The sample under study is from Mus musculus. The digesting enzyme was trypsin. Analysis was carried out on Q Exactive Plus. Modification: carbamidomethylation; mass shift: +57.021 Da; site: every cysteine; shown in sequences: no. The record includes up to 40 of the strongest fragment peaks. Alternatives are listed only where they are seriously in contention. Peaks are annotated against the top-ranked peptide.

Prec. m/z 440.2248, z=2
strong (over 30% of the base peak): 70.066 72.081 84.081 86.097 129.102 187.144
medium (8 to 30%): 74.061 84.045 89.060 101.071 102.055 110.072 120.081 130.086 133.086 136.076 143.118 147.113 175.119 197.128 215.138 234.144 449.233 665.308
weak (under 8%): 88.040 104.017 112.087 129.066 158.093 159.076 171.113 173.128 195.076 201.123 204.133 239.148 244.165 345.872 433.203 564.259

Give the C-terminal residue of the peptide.
The residue is lysine (K).

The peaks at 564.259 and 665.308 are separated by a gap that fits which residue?
The match is threonine (T): gap 101.049, residue mass 101.048.

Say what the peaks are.
mz,ion
74.061,a1
84.081,imm. K-NH3
86.097,imm. L/I
88.040,imm. D
129.102,y1-H2O
130.086,y1-NH3
147.113,y1
159.076,int SA
187.144,a2
197.128,b2-H2O
215.138,b2
234.144,y2
449.233,y5
564.259,y6
665.308,y7

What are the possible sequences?
* TLTDGSASK	near certain

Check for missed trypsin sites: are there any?
No missed cleavages.

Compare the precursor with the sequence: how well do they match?
Compared with the calculated m/z (440.2245), the error amounts to +0.6 ppm.

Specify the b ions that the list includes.
b2.